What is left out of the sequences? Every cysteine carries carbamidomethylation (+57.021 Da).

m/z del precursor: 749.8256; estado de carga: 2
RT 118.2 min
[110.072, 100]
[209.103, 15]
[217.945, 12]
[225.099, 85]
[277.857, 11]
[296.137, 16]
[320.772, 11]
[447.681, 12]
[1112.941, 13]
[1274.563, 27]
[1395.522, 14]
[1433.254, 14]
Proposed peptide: SHAGFEYTSDQEK
Confidence in the match: toss-up, 60%
Alternative assignments: something else [toss-up, 40%]
Observed mass: 1497.637 Da
Peak labels: y11 (1274.563); b2 (225.099); b3 (296.137); HA internal (209.103); immonium H (110.072)

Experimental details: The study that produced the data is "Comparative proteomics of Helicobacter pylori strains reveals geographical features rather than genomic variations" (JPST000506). Sample conditions: organism: Helicobacter pylori. Digest: trypsin.